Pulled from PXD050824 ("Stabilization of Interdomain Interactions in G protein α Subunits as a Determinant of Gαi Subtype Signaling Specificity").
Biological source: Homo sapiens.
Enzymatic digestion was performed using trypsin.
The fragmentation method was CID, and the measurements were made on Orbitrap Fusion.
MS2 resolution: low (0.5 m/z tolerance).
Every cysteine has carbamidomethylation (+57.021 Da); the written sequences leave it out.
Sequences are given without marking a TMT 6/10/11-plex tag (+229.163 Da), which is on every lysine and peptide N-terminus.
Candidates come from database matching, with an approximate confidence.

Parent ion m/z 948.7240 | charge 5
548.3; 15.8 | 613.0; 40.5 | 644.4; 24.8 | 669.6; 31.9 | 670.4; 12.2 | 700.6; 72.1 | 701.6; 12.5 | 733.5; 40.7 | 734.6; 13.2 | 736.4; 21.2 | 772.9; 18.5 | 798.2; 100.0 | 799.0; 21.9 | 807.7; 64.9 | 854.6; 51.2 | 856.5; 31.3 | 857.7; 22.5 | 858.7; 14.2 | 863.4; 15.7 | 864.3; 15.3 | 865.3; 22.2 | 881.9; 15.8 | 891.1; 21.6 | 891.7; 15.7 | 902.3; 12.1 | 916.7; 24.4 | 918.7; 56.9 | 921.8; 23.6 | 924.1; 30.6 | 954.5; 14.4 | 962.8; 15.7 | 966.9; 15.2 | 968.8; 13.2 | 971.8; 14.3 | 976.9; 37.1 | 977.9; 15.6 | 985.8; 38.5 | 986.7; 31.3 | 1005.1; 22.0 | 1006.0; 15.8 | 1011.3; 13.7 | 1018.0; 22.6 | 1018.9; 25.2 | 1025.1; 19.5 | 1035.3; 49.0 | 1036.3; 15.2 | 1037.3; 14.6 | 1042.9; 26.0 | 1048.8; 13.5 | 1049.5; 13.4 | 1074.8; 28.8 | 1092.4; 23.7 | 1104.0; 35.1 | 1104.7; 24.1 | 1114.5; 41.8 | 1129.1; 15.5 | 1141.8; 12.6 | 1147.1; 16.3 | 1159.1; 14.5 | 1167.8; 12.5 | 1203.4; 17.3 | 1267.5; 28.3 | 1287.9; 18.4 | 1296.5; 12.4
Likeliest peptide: KLHEEEIQELQAQIQEQ(deam)HVQIDVDVSKPDLTAALR 20% / KLHEEEIQELQ(deam)AQIQEQHVQIDVDVSKPDLTAALR 20% / KLHEEEIQELQAQIQ(deam)EQHVQIDVDVSKPDLTAALR 20% / KLHEEEIQELQAQIQEQHVQ(deam)IDVDVSKPDLTAALR 15%
The site of the modification is ambiguous.
Precursor neutral mass: 4738.584 Da
Peak identities for the first candidate:
mz,ion
548.3,b5++
613.0,b6++
644.4,y6
669.6,b7++
700.6,b2
701.6,b2 isotope
733.5,b8++
798.2,b9++
807.7,y13++
854.6,b10++
856.5,y8
918.7,b11++
985.8,y16++
1035.3,y17++
1049.5,y26+++
1074.8,b14++
1104.0,y18++
1114.5,b24+++
1203.4,b16++